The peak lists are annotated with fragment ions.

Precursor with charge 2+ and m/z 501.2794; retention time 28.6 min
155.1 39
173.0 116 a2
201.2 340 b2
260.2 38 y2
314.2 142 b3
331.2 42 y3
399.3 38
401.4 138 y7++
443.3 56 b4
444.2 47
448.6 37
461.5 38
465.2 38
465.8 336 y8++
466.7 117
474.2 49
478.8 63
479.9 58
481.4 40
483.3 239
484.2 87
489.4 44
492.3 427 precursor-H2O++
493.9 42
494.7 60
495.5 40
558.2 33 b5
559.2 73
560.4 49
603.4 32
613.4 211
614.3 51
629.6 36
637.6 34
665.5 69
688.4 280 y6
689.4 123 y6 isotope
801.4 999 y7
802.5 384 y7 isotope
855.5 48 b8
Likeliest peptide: AELEDLALK (almost certain)
Chemical formula: C44H76N10O16
Mass error: +0.2 ppm
Bond coverage: 8 of 8
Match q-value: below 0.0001
Precursor neutral mass: 1000.544 Da

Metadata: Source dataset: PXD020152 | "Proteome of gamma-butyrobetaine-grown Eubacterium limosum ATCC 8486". Taxonomy: Eubacterium limosum. Experimental condition: strain: ATCC 8486; genome: CP019962.1; material: cells; treatment: gamma-butyrobetaine as growth substrate; dose: 50 mM; medium: defined anaerobic low salt medium. The protein sample was treated with trypsin for digestion. Instrument = Orbitrap Fusion. MS2 resolution: low (0.5 m/z tolerance).